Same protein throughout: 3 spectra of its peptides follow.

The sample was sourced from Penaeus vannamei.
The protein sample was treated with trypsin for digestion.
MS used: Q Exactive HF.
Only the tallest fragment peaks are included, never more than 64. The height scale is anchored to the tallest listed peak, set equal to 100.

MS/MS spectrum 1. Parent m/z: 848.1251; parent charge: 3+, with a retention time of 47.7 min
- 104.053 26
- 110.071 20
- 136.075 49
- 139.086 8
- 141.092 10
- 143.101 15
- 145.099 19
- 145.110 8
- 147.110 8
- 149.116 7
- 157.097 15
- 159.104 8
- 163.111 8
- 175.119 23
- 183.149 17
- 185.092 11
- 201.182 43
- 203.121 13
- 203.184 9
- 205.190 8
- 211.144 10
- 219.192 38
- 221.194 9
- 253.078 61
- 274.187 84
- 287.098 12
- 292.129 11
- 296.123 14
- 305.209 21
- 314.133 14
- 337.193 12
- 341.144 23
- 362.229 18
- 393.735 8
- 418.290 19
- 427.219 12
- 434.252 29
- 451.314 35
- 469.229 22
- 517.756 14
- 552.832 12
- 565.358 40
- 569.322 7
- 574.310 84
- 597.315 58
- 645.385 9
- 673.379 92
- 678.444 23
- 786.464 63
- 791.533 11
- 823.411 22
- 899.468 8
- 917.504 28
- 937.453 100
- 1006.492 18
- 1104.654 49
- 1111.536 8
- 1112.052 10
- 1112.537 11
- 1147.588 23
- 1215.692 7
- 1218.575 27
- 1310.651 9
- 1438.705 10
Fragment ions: 136.075 Imm-Y, 296.123 int(PSE-H2O), 305.209 tag ion, 314.133 int(PSE), 341.144 int(PEN), 427.219 int(PSEL), 434.252 b1, 451.314 y1, 552.832 y7++, 565.358 y2, 569.322 a2, 597.315 b2, 678.444 y3, 791.533 y4, 823.411 b4, 937.453 b5, 1104.654 y7, 1147.588 b7, 1215.692 y8-NH3, 1310.651 b8, 1438.705 b9
ID: (itraq8)-EYPENPLYQPSELLNK(itraq8)
Posterior probability: 99%
Other candidates: none

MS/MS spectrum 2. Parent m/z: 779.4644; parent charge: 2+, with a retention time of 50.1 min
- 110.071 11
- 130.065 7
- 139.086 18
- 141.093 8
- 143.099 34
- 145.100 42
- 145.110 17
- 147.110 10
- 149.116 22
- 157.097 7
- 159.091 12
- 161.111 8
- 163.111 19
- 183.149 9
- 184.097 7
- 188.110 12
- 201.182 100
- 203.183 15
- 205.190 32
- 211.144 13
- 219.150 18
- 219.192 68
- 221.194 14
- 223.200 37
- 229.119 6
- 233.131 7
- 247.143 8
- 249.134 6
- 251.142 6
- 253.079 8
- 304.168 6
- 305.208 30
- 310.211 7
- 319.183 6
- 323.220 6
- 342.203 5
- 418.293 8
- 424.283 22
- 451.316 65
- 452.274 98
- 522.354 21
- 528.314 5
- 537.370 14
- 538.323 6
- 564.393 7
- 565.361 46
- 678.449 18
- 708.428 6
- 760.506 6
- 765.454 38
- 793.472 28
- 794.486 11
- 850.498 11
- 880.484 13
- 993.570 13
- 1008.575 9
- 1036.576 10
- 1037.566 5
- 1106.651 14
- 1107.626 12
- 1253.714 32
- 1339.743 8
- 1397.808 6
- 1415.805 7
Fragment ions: 159.091 Imm-W, 342.203 int(IID), 424.283 a1, 451.316 y1, 452.274 b1, 522.354 y2, 537.370 a2, 565.361 b2, 678.449 b3, 708.428 y3, 765.454 y4, 793.472 b4, 850.498 b5, 880.484 y5, 993.570 y6, 1008.575 a6, 1036.576 b6, 1106.651 y7, 1107.626 b7
ID: (itraq8)-FIIDGWAK(itraq8)
Posterior probability: 99%
Other candidates: none

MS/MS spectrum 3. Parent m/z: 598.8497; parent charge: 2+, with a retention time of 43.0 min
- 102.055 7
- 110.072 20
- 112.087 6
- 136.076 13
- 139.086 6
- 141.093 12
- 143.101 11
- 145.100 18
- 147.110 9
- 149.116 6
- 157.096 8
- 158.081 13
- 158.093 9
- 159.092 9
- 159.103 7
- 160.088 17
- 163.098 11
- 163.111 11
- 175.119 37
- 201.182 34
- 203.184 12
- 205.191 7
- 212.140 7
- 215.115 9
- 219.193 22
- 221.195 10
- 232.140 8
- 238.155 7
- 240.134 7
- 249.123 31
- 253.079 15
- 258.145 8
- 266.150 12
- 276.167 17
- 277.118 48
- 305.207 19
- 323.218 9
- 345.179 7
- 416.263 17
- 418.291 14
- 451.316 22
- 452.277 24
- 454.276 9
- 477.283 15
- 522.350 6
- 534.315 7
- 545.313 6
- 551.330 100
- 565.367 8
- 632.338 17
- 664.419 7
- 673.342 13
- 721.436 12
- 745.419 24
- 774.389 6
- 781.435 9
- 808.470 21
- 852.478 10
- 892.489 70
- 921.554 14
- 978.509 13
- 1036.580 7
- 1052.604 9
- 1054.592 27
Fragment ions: 102.055 Imm-E, 112.087 Imm-R-NH3, 158.093 y1-NH3, 175.119 y1, 215.115 y2-NH3, 232.140 y2, 416.263 y4, 452.277 b1, 545.313 y5, 565.367 b2, 632.338 y6, 745.419 y7, 781.435 b4, 852.478 b5
ID: (itraq8)-FISEAIGR
Posterior probability: 99%
Other candidates: none

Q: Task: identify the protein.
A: Hydroxyacyl-coenzyme A dehydrogenase, mitochondrial (C7M84_008570, A0A3R7QAN5).

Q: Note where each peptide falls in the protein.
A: FISEAIGR (87-94), FIIDGWAK (267-274), EYPENPLYQPSELLNK (275-290).

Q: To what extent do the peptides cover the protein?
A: 10% of the protein: 32 of 310 residues.